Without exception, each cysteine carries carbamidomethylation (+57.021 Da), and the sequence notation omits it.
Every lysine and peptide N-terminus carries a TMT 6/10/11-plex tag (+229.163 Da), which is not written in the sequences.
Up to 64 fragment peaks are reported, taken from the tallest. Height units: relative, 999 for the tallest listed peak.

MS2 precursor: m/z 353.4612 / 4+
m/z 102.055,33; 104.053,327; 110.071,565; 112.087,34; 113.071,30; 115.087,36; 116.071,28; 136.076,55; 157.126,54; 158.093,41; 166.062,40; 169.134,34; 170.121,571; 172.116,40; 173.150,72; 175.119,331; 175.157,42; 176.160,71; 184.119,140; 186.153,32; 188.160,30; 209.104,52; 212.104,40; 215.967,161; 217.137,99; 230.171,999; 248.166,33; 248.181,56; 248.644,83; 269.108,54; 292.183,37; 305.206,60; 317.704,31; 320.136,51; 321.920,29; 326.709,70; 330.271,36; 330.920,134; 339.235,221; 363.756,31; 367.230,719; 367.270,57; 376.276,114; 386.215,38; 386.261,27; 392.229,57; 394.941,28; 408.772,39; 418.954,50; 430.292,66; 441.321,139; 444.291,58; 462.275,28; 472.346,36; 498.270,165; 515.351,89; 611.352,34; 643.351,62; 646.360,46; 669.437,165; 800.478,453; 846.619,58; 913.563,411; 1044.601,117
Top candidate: HMIMHKR, probability 0.99
Modifications: only the fixed ones
Monoisotopic mass: 1409.8154 Da
Precursor error: +0.2 ppm
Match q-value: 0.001
From protein: Transcriptional repressor CTCF (CTCF, P49711)
Organism: Homo sapiens
Precursor neutral mass: 1409.816 Da
Identified fragments: 104.05 (immonium M), 110.07 (immonium H), 112.09 (immonium R-NH3), 158.09 (y1-NH3), 175.12 (y1), 184.12 (b1 2+), 230.17 (intact tag), 269.11 (int. MH), 326.71 (y3-NH3 2+), 339.24 (a1), 367.23 (b1), 392.23 (y4-NH3 2+), 498.27 (b2), 515.35 (y2-NH3), 611.35 (b3), 669.44 (y3), 800.48 (y4), 913.56 (y5), 1044.60 (y6)

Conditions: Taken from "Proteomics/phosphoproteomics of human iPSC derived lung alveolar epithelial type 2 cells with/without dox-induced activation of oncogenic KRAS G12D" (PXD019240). The sample comes from Homo sapiens. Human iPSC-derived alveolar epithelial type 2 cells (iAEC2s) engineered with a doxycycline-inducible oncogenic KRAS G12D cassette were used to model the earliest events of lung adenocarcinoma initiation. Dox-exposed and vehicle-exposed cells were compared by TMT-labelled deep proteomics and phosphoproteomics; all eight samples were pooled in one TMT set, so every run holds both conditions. Peptides were generated by digestion with trypsin. MS/MS acquired on Q Exactive HF-X. Peaks come from MaxQuant's processed lists, in which most multiply charged fragments are given as 1+.